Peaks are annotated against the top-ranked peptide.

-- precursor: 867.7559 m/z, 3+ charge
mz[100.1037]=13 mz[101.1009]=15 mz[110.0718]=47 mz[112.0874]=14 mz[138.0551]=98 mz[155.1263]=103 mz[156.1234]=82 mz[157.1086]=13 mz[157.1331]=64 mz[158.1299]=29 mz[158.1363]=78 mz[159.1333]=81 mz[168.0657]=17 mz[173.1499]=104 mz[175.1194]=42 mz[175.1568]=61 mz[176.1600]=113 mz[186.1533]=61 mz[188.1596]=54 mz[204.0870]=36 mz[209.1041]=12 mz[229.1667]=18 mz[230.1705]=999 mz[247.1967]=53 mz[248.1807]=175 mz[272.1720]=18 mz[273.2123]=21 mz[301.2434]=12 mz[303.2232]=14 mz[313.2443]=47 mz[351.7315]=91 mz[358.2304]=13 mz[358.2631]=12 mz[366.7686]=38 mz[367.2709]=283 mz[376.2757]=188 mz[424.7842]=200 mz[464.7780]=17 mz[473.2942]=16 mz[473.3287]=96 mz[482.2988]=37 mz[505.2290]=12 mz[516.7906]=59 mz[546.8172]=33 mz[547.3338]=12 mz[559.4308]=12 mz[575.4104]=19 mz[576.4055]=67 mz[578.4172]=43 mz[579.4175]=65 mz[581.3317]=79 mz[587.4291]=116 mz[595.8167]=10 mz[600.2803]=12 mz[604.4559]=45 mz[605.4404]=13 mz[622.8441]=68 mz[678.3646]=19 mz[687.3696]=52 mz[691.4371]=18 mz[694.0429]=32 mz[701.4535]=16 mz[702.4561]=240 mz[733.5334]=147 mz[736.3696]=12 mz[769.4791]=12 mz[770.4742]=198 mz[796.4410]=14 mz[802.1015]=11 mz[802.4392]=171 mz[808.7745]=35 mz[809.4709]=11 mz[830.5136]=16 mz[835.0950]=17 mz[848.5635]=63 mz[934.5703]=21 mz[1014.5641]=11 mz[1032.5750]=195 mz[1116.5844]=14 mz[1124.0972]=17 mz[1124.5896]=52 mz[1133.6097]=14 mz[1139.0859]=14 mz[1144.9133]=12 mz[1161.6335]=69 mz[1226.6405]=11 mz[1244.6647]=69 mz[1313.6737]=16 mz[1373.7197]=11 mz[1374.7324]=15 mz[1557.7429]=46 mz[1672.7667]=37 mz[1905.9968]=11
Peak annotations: 376.2757 y1 +K[TMT6plex], 733.5334 y2 +K[TMT6plex], 367.2709 y2++, 848.5635 y3 +D, 424.7842 y3++, 482.2988 y4++ +D, 546.8172 y5++ +E, 587.4291 b1 +[TMT6plex]-K[TMT6plex], 702.4561 b2 +D, 351.7315 b2++, 830.5136 b3 +Q, 1032.5750 b5 +SD, 516.7906 b5++, 358.2631 y1-H2O, 473.2942 y4-H2O++, 1014.5641 b5-H2O, 1244.6647 b7-H3PO4, 559.4308 a1, 835.0950 precursor-H3PO4+++, 230.1705 tag ion
Interpretation: [TMT6plex]-K[TMT6plex]DQSDET[Phospho]S[Phospho]EDDK[TMT6plex]K[TMT6plex] (0.99)
Chemical formula: C91[13C]16H179N21[15N]4O44P2; Theoretical neutral mass: 2600.2431 Da; Mass error: +1.1 ppm; Bond coverage: 9 of 12; Protein: Transcriptional regulator ATRX (ATRX, P46100); Species: Homo sapiens; Precursor neutral mass: 2600.246 Da; Order taken from the database: S4-D5, E6-S8

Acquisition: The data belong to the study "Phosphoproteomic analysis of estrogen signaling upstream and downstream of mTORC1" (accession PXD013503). Material from Homo sapiens was analysed. Conditions of this sample: strain: MCF-7; material: cells; mixed conditions: estrogen; estrogen plus rapamycin. Measured on Q Exactive.